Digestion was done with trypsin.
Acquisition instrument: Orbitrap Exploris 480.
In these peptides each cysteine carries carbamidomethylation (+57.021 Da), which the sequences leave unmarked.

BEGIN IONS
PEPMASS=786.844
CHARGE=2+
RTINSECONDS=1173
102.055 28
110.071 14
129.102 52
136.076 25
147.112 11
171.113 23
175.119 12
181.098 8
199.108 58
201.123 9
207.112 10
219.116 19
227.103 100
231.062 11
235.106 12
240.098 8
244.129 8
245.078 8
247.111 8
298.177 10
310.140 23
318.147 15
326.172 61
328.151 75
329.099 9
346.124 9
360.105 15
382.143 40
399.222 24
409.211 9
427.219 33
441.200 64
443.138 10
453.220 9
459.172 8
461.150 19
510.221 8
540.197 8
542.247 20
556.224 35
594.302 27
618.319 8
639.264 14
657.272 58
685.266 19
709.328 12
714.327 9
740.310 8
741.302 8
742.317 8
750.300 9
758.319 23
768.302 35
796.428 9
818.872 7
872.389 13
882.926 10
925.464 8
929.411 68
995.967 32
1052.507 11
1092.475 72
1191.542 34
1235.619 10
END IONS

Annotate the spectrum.
imm(Y) 136.076
y1 175.119
a2 207.112
b2 235.106
b3-64 318.147
b3 382.143
y6 709.328
y7 872.389
y8 929.411
y9 1092.475
y10 1191.542

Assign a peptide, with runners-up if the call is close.
YAM(ox)VYGYNAAYDR [99%]

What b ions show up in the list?
b2 and b3.

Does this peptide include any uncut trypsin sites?
Missed sites: 0.

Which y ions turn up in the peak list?
y1, y6, y7, y8, y9 and y10.